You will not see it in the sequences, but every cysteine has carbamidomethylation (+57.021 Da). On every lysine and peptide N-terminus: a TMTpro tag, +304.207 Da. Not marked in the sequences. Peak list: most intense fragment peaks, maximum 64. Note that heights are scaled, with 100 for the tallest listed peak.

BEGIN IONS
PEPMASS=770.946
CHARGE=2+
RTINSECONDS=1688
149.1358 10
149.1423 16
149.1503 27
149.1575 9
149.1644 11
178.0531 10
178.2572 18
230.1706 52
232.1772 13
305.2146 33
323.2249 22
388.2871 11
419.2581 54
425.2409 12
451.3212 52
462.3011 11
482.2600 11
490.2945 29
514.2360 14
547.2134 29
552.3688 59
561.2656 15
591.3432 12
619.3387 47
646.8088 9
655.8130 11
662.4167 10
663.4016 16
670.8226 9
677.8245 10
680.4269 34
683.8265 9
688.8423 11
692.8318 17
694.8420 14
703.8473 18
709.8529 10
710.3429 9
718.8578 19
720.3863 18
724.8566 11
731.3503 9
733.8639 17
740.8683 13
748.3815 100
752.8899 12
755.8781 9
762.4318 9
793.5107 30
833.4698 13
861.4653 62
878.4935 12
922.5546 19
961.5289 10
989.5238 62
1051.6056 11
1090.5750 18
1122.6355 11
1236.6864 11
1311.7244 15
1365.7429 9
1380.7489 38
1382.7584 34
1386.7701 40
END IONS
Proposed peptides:
1. NAEELQTK, 99%
Monoisotopic mass: 1539.8754 Da
Bonds covered: 7 of 7
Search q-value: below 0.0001
Protein match: Apolipoprotein A-IV (Apoa4, P06728)
Location: 248-255
Marked peaks: y_1 +K at 451.3212, y_2 +T at 552.3688, y_3 +Q at 680.4269, y_4 +L at 793.5107, y_5 +E at 922.5546, y_6 +E at 1051.6056, y_7 +A at 1122.6355, b_1 +N at 419.2581, b_2 +A at 490.2945, b_3 +E at 619.3387, b_4 +E at 748.3815, b_5 +L at 861.4653, b_6 +Q at 989.5238, b_7 +T at 1090.5750, y_3-H2O at 662.4167, y_3-NH3 at 663.4016, b_4-NH3 at 731.3503, a_2 at 462.3011, a_3 at 591.3432, a_4 at 720.3863, a_5 at 833.4698, a_6 at 961.5289, p-NH3++ at 762.4318, cleaved tag at 305.2146

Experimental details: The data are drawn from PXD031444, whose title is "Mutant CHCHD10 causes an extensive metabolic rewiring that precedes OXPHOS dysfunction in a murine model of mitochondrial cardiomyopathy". In terms of species, the sample is from Mus musculus. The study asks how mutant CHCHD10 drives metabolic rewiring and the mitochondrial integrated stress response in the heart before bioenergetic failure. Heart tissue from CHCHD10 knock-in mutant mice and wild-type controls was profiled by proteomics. Conditions of this sample: material: heart. Peptides were generated by digestion with trypsin. The instrument in this experiment was Orbitrap Fusion Lumos; ions were fragmented by HCD.